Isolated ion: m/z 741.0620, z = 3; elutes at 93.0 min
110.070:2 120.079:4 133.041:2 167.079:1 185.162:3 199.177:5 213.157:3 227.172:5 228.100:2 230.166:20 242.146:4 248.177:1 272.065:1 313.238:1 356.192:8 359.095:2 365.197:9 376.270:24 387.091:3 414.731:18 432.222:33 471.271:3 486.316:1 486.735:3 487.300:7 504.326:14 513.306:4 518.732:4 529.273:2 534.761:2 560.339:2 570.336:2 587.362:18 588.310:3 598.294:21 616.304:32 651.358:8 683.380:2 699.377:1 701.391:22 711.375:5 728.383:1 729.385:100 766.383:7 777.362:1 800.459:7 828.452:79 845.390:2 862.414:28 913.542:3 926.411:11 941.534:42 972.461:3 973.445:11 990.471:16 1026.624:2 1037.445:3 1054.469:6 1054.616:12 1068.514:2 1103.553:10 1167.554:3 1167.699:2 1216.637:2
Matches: {"(tmt)-SDPSIVLLLQC(cam)DM(ox)QK(tmt)": 0.99}
Formula: C90[13C]8H167N21[15N]2O30S2 | Calculated mass: 2220.1900 Da | Error: -11.6 ppm | Intensity explained: 86% | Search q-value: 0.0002 | Protein match: Hippocalcin-like protein 4 (Hpcal4, Q8BGZ1) | Neutral mass: 2220.164 Da | Residues whose order the peaks leave open: S1-D2
Marked peaks:
ion	m/z
imm. C(cam)	133.041
internal-IV-28	185.162
internal-LL-28	199.177
internal-IV	213.157
internal-LL	227.172
tag ion	230.166
internal-LQ	242.146
y1	376.270
b2	432.222
y2-18	486.316
y2-17	487.300
y2	504.326
y6-18^2+	518.732
b3	529.273
y3-64	587.362
a4	588.310
b4-18	598.294
b4	616.304
y3	651.358
a5	701.391
b5-18	711.375
b5	729.385
y4	766.383
a6	800.459
b6	828.452
y5-64	862.414
a7	913.542
y5	926.411
b7	941.534
y6-64	990.471
a8	1026.624
y6-17	1037.445
y6	1054.469
b8	1054.616
y7-64	1103.553
y7	1167.554
b9	1167.699
y8-64	1216.637

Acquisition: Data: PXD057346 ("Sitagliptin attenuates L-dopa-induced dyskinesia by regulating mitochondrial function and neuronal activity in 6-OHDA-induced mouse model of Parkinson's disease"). In terms of species, the sample is from Mus musculus. The study tests whether sitagliptin, an antidiabetic drug, reduces L-dopa-induced dyskinesia in a mouse model of Parkinson's disease made by unilateral 6-OHDA lesion. Lesioned mice received L-dopa with vehicle or with sitagliptin for 11 days, and striatal proteomes were compared by TMT 11-plex labelling with high-pH fractionation. Conditions of this sample: run type: fraction series; material: striatum; mixed conditions: vehicle + L-dopa and sitagliptin + L-dopa; fraction: fraction 05. Proteolysis: trypsin. The instrument in this experiment was Orbitrap Exploris 240; ions were fragmented by HCD.